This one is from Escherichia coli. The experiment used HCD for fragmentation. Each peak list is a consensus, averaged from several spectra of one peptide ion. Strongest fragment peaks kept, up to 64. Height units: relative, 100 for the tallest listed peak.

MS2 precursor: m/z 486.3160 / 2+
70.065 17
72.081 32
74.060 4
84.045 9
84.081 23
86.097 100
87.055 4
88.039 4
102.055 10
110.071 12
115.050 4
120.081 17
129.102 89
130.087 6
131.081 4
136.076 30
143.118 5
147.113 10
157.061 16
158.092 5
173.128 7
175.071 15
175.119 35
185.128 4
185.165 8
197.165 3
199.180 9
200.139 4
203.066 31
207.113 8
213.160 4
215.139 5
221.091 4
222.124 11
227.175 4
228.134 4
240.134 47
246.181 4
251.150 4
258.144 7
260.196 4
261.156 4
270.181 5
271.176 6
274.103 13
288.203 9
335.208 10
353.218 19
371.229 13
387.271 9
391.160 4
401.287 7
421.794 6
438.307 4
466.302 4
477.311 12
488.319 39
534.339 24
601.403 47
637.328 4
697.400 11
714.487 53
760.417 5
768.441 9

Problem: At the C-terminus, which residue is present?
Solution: Arginine, R.

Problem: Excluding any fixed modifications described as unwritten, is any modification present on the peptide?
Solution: No.

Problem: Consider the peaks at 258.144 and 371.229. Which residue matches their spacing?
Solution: gap=113.085; residue=leucine or isoleucine (L/I); residue mass=113.084

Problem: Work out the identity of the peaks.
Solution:
175.119: y1 +R
288.203: y2 +L
401.287: y3 +L
488.319: y4 +S
601.403: y5 +L
714.487: y6 +L
421.794: y7++ +K
258.144: b2 +EK
371.229: b3 +L
158.092: y1-NH3
271.176: y2-NH3
240.134: b2-H2O
353.218: b3-H2O
466.302: b4-H2O
102.055: a1
477.311: prec-H2O++
199.180: internal LL-CO
227.175: internal LL
84.045: imm. E-H2O
84.081: imm. K-NH3
86.097: imm. L/I

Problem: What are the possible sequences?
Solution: EKLLSLLR (confidence 0.99)

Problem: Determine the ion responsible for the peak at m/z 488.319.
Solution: That's y4 at m/z 488.319, in other words the last 4 residues (SLLR), charge 1+.

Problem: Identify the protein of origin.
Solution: 2-dehydro-3-deoxygluconokinase (kdgK, P37647), residues 147 to 154.